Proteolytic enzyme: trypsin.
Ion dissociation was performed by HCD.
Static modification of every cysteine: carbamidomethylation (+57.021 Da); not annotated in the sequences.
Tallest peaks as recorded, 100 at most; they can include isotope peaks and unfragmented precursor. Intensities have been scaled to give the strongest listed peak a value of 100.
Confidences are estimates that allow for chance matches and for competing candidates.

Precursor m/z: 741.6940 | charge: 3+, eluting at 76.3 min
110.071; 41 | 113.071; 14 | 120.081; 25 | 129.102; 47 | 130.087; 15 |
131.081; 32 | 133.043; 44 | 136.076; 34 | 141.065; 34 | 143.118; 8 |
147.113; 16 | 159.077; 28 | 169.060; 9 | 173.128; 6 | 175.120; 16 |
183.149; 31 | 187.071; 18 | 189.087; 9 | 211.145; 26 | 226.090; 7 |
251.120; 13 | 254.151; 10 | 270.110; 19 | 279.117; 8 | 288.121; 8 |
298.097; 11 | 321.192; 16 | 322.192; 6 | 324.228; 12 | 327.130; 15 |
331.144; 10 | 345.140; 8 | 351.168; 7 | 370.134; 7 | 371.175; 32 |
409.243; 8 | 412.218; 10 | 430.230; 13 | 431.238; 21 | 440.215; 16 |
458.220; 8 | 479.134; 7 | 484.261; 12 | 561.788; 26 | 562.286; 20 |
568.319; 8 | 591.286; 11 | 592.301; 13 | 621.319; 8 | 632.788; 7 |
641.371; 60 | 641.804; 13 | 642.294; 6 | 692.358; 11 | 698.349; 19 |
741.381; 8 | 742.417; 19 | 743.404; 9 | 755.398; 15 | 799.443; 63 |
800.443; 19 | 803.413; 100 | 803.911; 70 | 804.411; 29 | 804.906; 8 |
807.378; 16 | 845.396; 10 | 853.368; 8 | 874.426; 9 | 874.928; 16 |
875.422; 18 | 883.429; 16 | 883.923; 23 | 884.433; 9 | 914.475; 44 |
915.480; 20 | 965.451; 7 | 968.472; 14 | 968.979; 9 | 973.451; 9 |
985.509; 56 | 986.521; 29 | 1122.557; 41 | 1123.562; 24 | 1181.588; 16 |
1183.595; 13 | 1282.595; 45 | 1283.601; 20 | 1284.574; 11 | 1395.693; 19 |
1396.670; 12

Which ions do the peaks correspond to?
175.120 -> y1 +R; 431.238 -> y5; 641.371 -> y7 +PL; 321.192 -> y7++; 799.443 -> y9 +GT; 914.475 -> y10 +D; 985.509 -> y11 +A; 1122.557 -> y12 +H; 561.788 -> y12++; 1282.595 -> y13 +C; 641.804 -> y13++; 1395.693 -> y14 +L; 698.349 -> y14++; 803.413 -> y16++ +PL; 883.429 -> y17++ +C; 968.472 -> y19++ +GL; 159.077 -> b2 +GT; 288.121 -> b3 +E; 345.140 -> b4 +G; 458.220 -> b5 +L; 484.261 -> y11-H2O++; 632.788 -> y13-H2O++; 874.426 -> y17-H2O++; 874.928 -> y17-NH3++; 141.065 -> b2-H2O; 270.110 -> b3-H2O; 327.130 -> b4-H2O; 440.215 -> b5-H2O; 131.081 -> a2; 430.230 -> a5; 169.060 -> internal-EG-H2O; 183.149 -> internal-PL-CO; 187.071 -> internal-EG; 211.145 -> internal-PL; 298.097 -> internal-CH; 324.228 -> internal-PLL; 331.144 -> internal-GLC; 371.175 -> internal-LCP; 621.319 -> internal-PLLCH; 692.358 -> internal-PLLCHA; 110.071 -> imm(H); 133.043 -> imm(C(cam)); 562.286 -> y12++ isotope; 800.443 -> y9 isotope; 803.911 -> y16++ isotope; 804.411 -> y16++ 2nd isotope; 804.906 -> y16++ 3rd isotope; 883.923 -> y17++ isotope; 915.480 -> y10 isotope; 968.979 -> y19++ isotope; 986.521 -> y11 isotope; 1123.562 -> y12 isotope; 1283.601 -> y13 isotope

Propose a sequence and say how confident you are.
* GTEGLCPLLCHADGTPLGAGAR (secure)